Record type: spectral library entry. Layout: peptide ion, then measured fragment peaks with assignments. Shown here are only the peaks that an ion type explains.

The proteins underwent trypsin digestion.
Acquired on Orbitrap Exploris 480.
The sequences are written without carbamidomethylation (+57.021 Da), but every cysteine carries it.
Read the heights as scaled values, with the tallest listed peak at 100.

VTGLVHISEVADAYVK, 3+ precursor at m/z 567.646
(110.071 | 34) Imm-H
(129.102 | 22) y1-H2O
(130.086 | 11) y1-NH3
(136.076 | 41) Imm-Y
(143.118 | 5) GL-CO internal
(147.113 | 25) y1
(171.113 | 6) GL internal
(173.128 | 47) a2
(201.123 | 25) b2
(223.156 | 11) HI-CO internal
(237.135 | 9) VH internal
(246.182 | 17) y2
(251.150 | 12) HI internal
(272.161 | 12) TGL internal
(350.219 | 6) LVH internal
(407.240 | 19) GLVH internal
(409.244 | 12) y3
(480.284 | 25) y4
(595.309 | 14) y5
(665.855 | 6) y12^2
(666.348 | 25) y6
(722.403 | 5) y13^2
(765.413 | 14) y7
(894.458 | 10) y8
(936.513 | 14) b9
(981.488 | 97) y9
(1094.573 | 63) y10
(1231.630 | 100) y11
(1500.804 | 43) y14
(1583.845 | 5) y15-H2O
(1601.852 | 59) y15
Assignment confidence: firm

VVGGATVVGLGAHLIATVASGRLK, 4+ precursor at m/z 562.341
(110.071 | 2) Imm-H
(143.118 | 3) GL-CO internal
(171.113 | 2) GL internal
(171.149 | 41) a2
(173.128 | 5) TV-CO internal
(186.087 | 3) GGA internal
(199.144 | 13) b2
(201.123 | 4) TV internal
(214.119 | 2) VGG internal
(266.126 | 2) GAH internal
(285.156 | 2) VGGA internal
(287.135 | 6) GGAT internal
(379.209 | 2) LGAH internal
(467.261 | 5) b6-H2O
(473.319 | 2) y4
(485.272 | 2) b6
(560.352 | 11) y5
(631.388 | 19) y6
(730.457 | 7) y7
(831.505 | 11) y8
(902.542 | 24) y9
(1015.625 | 25) y10
(1128.710 | 15) y11
(1265.768 | 19) y12
(1336.807 | 3) y13
(1375.815 | 2) y14-H2O
(1393.827 | 17) y14
(1506.908 | 11) y15
(1545.917 | 5) y16-H2O
(1563.938 | 86) y16
(1644.982 | 7) y17-H2O
(1663.000 | 100) y17
(1762.070 | 27) y18
(1863.115 | 13) y19
(2048.195 | 3) y22
Assignment confidence: firm

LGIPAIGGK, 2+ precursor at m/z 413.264
(129.102 | 26) y1-H2O
(130.086 | 11) y1-NH3
(143.118 | 3) a2
(147.113 | 15) y1
(171.113 | 7) b2
(204.135 | 3) y2
(261.156 | 17) y3
(282.181 | 5) IPA internal
(339.203 | 5) GIPA internal
(374.240 | 17) y4
(445.276 | 11) y5
(542.329 | 100) y6
(655.416 | 3) y7
(712.437 | 12) y8
Assignment confidence: firm